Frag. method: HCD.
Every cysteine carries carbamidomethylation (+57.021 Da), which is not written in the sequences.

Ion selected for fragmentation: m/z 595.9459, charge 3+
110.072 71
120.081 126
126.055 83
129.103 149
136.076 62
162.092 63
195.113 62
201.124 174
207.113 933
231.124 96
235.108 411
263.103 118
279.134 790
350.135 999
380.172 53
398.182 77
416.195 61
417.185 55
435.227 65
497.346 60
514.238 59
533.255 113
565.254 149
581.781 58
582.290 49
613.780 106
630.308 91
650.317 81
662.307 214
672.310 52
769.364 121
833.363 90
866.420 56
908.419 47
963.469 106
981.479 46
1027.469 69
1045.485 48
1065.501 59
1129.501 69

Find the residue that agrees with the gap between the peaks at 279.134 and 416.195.
Measured gap 137.061 versus residue mass 137.059: a match to histidine (H).

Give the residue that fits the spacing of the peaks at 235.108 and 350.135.
Difference 115.027, in line with aspartate (D) (residue mass 115.027).

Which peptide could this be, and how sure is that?
SFDIPPPPM(ox)DEKHPY - 99%

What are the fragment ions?
279.134: y(2), 416.195: y(3), 1129.501: y(9), 565.254: y(9)++, 613.780: y(10)++, 662.307: y(11)++, 235.108: b(2), 350.135: b(3), 398.182: y(3)-H2O, 1065.501: y(9)-CH4SO, 533.255: y(9)-CH4SO++, 581.781: y(10)-CH4SO++, 630.308: y(11)-CH4SO++, 207.113: a(2), 195.113: internal PP, 263.103: internal FD, 110.072: imm H, 120.081: imm F, 136.076: imm Y

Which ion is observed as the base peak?
What appears at m/z 350.135 is b(3), namely the first 3 residues (SFD), charge 1+.

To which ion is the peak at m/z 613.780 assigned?
The peak at m/z 613.780 is y(10)++: the last 10 residues (PPPMDEKHPY), charge 2+.